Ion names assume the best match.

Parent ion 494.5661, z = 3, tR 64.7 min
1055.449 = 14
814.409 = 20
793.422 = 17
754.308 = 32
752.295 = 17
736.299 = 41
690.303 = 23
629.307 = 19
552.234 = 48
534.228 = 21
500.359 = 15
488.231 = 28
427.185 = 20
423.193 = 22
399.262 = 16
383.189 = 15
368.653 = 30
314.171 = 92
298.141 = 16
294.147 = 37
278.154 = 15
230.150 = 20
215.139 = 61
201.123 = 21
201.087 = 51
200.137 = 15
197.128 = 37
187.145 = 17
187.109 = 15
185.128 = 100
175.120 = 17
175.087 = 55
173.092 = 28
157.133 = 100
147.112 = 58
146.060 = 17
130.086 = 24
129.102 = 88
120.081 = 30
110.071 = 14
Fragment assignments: 147.11 y1, 294.15 y2, 423.19 y3, 552.23 y4, 754.31 y5, 427.19 y6²⁺, 1055.45 y8, 185.13 b2, 314.17 b3, 629.31 b6, 129.10 y1-H2O, 130.09 y1-NH3, 230.15 y2-CH4SO, 488.23 y4-CH4SO, 534.23 y4-H2O, 736.30 y5-H2O, 368.65 y5-H2O²⁺, 157.13 a2, 173.09 internal AE-CO, 201.09 internal AE, 201.12 internal IS
Rank 1: LAEISDVW(+15.99)EEM(+15.99)K
How sure: 90%
Chemical formula: C64H100N14O24S
Monoisotopic mass: 1480.6756 Da
Error: +0.6 ppm
Explained intensity: 67%
Bonds covered: 9 of 11
Precursor neutral mass: 1480.676 Da

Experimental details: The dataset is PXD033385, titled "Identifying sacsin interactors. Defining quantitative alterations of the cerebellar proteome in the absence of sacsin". Species in the dataset: Homo sapiens and Mus musculus. Protein cleavage by trypsin. The data were collected using HCD fragmentation.